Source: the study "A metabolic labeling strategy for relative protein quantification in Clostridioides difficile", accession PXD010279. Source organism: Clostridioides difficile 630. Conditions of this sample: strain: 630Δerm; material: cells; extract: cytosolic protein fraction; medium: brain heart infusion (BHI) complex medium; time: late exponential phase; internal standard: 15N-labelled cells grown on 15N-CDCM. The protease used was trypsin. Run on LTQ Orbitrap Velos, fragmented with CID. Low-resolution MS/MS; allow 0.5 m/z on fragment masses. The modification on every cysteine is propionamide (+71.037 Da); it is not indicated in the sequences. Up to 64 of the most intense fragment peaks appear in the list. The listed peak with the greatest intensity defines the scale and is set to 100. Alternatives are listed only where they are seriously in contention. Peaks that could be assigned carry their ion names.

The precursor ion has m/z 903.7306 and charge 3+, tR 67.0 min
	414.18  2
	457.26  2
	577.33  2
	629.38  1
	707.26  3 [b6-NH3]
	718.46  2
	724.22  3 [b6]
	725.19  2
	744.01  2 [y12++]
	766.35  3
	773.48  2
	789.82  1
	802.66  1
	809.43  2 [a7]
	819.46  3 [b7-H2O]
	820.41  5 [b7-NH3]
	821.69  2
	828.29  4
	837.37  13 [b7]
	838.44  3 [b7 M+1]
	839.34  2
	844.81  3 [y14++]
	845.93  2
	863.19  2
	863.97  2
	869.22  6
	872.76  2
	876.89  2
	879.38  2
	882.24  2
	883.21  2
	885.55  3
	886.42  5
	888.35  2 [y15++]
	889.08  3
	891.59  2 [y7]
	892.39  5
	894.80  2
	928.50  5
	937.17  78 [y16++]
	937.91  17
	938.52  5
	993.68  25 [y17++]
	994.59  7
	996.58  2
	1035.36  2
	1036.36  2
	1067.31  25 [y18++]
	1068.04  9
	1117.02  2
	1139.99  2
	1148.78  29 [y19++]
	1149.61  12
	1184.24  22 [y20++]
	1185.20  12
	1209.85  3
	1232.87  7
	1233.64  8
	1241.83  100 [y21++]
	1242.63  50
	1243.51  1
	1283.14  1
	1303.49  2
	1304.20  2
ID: NIDAYM(+15.99)IPSSDNHQSEYVGDYFK - secure, 99%
PTMs: oxidation on M6 | Formula: C119H169N29O42S | Mass error: -0.0 ppm | Matched intensity: 60% | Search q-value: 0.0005 | Protein: Peptidase, M24 family (CD630_22610, Q185D0) | Organism: Clostridioides difficile | Order not fixed by the main ion series: N1-I2, S10-D11, N12-E16, Y17-K23